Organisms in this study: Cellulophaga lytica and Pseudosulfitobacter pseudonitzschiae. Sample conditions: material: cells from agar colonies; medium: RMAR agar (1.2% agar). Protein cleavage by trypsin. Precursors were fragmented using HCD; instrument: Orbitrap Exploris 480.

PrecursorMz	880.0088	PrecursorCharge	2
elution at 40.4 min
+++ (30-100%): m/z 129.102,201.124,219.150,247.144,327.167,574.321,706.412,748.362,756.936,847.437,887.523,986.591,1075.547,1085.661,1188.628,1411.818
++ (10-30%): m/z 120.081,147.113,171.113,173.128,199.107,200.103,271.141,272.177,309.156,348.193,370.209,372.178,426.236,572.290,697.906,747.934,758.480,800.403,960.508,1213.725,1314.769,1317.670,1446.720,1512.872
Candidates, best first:
  FVTPTQVVENGTLLIK (0.99)
Monoisotopic mass: 1757.9927 Da
Bonds covered: 9 of 15
Neutral mass: 1758.003 Da
Cleavage: one end was not made by the enzyme
Order taken from the database: F1-V2, N10-I15
Fragment annotation: 147.113 -> y1, 758.480 -> y7, 887.523 -> y8, 986.591 -> y9, 1085.661 -> y10, 1213.725 -> y11, 1314.769 -> y12, 1411.818 -> y13, 706.412 -> y13^2, 1512.872 -> y14, 756.936 -> y14^2, 247.144 -> b2, 348.193 -> b3, 129.102 -> y1-18, 697.906 -> y13-17^2, 747.934 -> y14-18^2, 219.150 -> a2, 171.113 -> internal TP-28, 173.128 -> internal VT-28, 199.107 -> internal TP, 201.124 -> internal VT, 309.156 -> internal PTQ-18, 327.167 -> internal PTQ, 426.236 -> internal PTQV, 120.081 -> F immonium